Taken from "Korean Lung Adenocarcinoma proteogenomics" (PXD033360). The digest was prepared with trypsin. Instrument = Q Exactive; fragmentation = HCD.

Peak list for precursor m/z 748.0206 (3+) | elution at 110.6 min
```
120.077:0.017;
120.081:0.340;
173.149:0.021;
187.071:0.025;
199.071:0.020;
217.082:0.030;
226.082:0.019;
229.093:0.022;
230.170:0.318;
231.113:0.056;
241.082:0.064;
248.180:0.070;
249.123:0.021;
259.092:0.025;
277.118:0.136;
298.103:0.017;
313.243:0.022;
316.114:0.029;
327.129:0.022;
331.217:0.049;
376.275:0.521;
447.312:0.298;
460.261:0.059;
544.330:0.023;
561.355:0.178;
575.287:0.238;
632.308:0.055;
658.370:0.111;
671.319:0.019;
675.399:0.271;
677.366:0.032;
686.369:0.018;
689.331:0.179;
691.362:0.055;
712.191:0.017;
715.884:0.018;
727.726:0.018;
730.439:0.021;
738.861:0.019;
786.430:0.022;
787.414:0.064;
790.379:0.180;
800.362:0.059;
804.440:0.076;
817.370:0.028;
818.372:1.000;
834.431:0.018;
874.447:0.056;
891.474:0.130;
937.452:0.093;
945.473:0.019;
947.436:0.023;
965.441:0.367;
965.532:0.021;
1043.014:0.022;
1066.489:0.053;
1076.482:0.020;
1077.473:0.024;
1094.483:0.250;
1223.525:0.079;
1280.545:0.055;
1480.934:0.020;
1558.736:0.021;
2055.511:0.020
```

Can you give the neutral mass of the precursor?
With 1.00728 as the proton mass, (m/z − 1.00728) × 3 = 2241.040 Da.

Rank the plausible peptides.
[TMT6plex]-TEDGGEFEEGASENNAK[TMT6plex] 99%

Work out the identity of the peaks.
120.081 (imm(F)), 187.071 (GE internal), 199.071 (SE-H2O internal), 217.082 (SE internal), 229.093 (NN internal), 230.170 (cleaved tag), 241.082 (EE-H2O internal), 249.123 (EF-CO internal), 259.092 (EE internal), 277.118 (EF internal), 298.103 (EEG-H2O internal), 316.114 (EEG internal), 331.217 (b1), 376.275 (y1), 447.312 (y2), 460.261 (b2), 544.330 (y3-NH3), 561.355 (y3), 575.287 (b3), 632.308 (b4), 658.370 (y4-NH3), 671.319 (b5-H2O), 675.399 (y4), 689.331 (b5), 786.430 (y5-H2O), 787.414 (y5-NH3), 790.379 (a6), 800.362 (b6-H2O), 804.440 (y5), 818.372 (b6), 874.447 (y6-NH3), 891.474 (y6), 937.452 (a7), 947.436 (b7-H2O), 965.441 (b7), 1066.489 (a8), 1076.482 (b8-H2O), 1094.483 (b8), 1223.525 (b9), 1280.545 (b10)

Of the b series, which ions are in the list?
b1, b2, b3, b4, b5, b6, b7, b8, b9 and b10.

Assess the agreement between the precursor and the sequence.
Error -1.7 ppm vs. calculated m/z 748.0219.